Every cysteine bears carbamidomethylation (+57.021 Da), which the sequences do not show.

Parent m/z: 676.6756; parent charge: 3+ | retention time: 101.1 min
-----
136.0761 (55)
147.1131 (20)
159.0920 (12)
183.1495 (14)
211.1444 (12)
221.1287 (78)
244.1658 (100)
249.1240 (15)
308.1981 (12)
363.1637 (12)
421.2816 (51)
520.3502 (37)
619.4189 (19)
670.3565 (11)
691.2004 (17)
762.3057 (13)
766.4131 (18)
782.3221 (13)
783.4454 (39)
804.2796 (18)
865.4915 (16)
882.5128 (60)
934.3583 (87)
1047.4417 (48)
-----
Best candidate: TFNPPLLVVIGDENCDPK 0.99
Chemical formula: C90H142N22O29S
Theoretical neutral mass: 2027.0034 Da
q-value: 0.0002
Source protein: Medium-chain-fatty-acid--CoA ligase (KK1_004146, A0A151SSU8)
Taxon: Cajanus cajan
Neutral mass: 2027.005 Da
Order not fixed by the main ion series: T1-F2, P4-L6, G11-D12, E13-D16
Fragment assignments: 147.1131 [y1 +K]; 244.1658 [y2 +P]; 762.3057 [y6]; 934.3583 [y8 +GD]; 1047.4417 [y9 +I]; 249.1240 [b2 +TF]; 363.1637 [b3 +N]; 670.3565 [b6 +PPL]; 783.4454 [b7 +L]; 882.5128 [b8 +V]; 766.4131 [b7-NH3]; 221.1287 [a2]; 183.1495 [int. PL-CO]; 211.1444 [int. PL]; 308.1981 [int. PPL]; 421.2816 [int. PPLL]; 520.3502 [int. PPLLV]; 619.4189 [int. PPLLVV]

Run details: Taxonomy: Cajanus cajan. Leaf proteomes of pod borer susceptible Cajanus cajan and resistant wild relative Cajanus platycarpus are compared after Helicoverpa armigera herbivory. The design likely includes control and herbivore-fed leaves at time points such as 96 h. Experimental condition: material: leaf. Enzymatic digestion was performed using trypsin. Acquisition was done on Q Exactive HF.